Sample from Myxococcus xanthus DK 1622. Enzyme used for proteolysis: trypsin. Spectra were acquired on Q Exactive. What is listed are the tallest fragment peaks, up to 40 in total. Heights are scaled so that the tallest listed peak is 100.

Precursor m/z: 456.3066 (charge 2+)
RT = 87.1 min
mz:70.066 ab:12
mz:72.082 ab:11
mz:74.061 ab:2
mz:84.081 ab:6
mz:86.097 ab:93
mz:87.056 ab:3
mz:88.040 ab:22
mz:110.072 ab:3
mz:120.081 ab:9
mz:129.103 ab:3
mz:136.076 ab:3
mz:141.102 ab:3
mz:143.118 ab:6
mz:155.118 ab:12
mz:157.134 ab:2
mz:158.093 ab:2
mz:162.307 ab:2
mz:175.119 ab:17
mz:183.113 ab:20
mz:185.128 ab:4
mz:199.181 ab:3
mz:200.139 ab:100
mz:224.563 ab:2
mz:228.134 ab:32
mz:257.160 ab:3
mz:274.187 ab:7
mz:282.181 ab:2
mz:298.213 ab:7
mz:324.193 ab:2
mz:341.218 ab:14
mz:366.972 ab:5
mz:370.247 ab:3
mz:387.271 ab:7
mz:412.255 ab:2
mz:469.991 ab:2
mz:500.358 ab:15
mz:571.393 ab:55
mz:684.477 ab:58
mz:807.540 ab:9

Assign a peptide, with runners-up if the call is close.
- NLLAILVR | high, 99%

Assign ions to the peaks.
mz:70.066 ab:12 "?"
mz:72.082 ab:11 "immonium V"
mz:74.061 ab:2 "?"
mz:84.081 ab:6 "?"
mz:86.097 ab:93 "immonium L/I"
mz:87.056 ab:3 "a1"
mz:88.040 ab:22 "?"
mz:110.072 ab:3 "?"
mz:120.081 ab:9 "?"
mz:129.103 ab:3 "?"
mz:136.076 ab:3 "?"
mz:141.102 ab:3 "?"
mz:143.118 ab:6 "?"
mz:155.118 ab:12 "?"
mz:157.134 ab:2 "int LA-CO"
mz:158.093 ab:2 "y1-NH3"
mz:162.307 ab:2 "?"
mz:175.119 ab:17 "y1"
mz:183.113 ab:20 "?"
mz:185.128 ab:4 "int LA"
mz:199.181 ab:3 "?"
mz:200.139 ab:100 "a2"
mz:224.563 ab:2 "?"
mz:228.134 ab:32 "b2"
mz:257.160 ab:3 "y2-NH3"
mz:274.187 ab:7 "y2"
mz:282.181 ab:2 "?"
mz:298.213 ab:7 "int LLA"
mz:324.193 ab:2 "b3-NH3"
mz:341.218 ab:14 "b3"
mz:366.972 ab:5 "?"
mz:370.247 ab:3 "y3-NH3"
mz:387.271 ab:7 "y3"
mz:412.255 ab:2 "b4"
mz:469.991 ab:2 "?"
mz:500.358 ab:15 "y4"
mz:571.393 ab:55 "y5"
mz:684.477 ab:58 "y6"
mz:807.540 ab:9 "?"

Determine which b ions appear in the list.
b2, b3 and b4.

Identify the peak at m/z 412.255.
The peak at m/z 412.255 is b4: the first 4 residues (NLLA), charge 1+.

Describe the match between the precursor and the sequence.
The m/z should be 456.3055 in theory, so the error is +2.5 ppm.